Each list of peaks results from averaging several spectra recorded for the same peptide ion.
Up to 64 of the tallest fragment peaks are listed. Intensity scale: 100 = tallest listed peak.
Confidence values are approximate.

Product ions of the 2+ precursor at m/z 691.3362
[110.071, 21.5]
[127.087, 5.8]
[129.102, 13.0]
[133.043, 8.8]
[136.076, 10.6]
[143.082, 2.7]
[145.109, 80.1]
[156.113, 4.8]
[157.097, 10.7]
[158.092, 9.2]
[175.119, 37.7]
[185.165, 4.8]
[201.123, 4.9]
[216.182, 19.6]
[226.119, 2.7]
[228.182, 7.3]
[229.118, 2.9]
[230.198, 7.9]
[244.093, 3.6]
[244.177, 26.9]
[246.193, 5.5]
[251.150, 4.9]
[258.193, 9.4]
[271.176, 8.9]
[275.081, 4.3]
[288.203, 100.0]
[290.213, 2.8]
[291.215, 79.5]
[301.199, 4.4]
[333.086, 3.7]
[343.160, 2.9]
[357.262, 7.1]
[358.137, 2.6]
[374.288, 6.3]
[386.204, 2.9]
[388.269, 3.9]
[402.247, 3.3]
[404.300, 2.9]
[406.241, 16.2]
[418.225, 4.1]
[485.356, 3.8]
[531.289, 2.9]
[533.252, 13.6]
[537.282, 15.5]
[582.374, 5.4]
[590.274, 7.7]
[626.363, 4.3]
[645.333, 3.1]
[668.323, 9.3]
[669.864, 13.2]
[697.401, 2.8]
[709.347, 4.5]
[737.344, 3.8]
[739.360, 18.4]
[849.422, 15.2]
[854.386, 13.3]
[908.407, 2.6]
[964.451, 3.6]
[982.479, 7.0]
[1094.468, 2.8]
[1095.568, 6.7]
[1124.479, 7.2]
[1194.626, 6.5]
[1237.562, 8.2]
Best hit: (itraq4)-LC(cam)DGFNGADLR
Est. probability: 99%
PTMs: an iTRAQ 4-plex tag on the N-terminus and carbamidomethylation on C2
Theoretical neutral mass: 1380.6578 Da
Explained intensity: 47%
Bonds covered: 9 of 10
Annotation:
ion	m/z
y1	175.119
y2	288.203
y5	531.289
y6	645.333
y8	849.422
y9	964.451
y10	1124.479
b1	258.193
b2	418.225
b3	533.252
b4	590.274
b5	737.344
b7	908.407
b9	1094.468
y1-NH3	158.092
y2-NH3	271.176
y3-NH3	386.204
a1	230.198
a5	709.347
internal GAD	244.093
internal C(cam)DG	333.086
internal NGAD	358.137
immonium C(cam)	133.043
whole tag	145.109

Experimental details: The origin of the sample is Plasmodium falciparum. Which fragmentation method? HCD.